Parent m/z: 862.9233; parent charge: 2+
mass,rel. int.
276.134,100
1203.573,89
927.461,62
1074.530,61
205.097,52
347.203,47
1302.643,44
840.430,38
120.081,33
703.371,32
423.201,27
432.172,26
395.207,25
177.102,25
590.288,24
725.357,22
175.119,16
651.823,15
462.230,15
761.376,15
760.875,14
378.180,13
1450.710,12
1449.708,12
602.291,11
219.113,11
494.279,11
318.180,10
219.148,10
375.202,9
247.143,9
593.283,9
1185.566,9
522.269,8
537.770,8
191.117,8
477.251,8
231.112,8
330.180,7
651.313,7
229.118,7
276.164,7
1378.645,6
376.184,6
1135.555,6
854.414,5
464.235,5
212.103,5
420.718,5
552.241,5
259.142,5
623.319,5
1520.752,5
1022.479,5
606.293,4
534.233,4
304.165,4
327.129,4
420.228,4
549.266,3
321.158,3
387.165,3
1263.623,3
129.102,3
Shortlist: {"GFAFVEFSHLQDATR": 0.99}
Molecular formula: C79H113N21O23
Monoisotopic mass: 1723.8318 Da
Error: +0.1 ppm
Intensity explained: 86%
Marked peaks:
* 175.119 = y1+
* 276.164 = y2+
* 347.203 = y3+
* 462.230 = y4+
* 590.288 = y5+
* 703.371 = y6+
* 840.430 = y7+
* 420.718 = y7++
* 927.461 = y8+
* 464.235 = y8++
* 1074.530 = y9+
* 537.770 = y9++
* 1203.573 = y10+
* 602.291 = y10++
* 1302.643 = y11+
* 651.823 = y11++
* 1520.752 = y13+
* 760.875 = y13++
* 205.097 = b2+
* 276.134 = b3+
* 423.201 = b4+
* 522.269 = b5+
* 651.313 = b6+
* 1022.479 = b9+
* 1135.555 = b10+
* 1263.623 = b11+
* 1378.645 = b12+
* 259.142 = y2-NH3+
* 330.180 = y3-NH3+
* 1185.566 = y10-H2O+
* 593.283 = y10-H2O++
* 177.102 = a2+
* 395.207 = a4+
* 494.279 = a5+
* 623.319 = a6+
* 854.414 = precursor-NH3++
* 191.117 = internal-FA-CO
* 219.113 = internal-FA
* 219.148 = internal-FV-CO
* 229.118 = internal-VE
* 247.143 = internal-FV
* 318.180 = internal-AFV
* 376.184 = internal-FVE
* 120.081 = immonium F
* 761.376 = y13++ M+1

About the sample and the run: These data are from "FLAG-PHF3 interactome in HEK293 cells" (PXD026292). Species of origin: Homo sapiens. Sample details: strain: HEK293T; material: cells (anti-FLAG immunoprecipitate); time: 48 h after transfection; extract: glycine eluate, trypsin digest. Cleaved with trypsin. The instrument in this experiment was Q Exactive; ions were fragmented by HCD.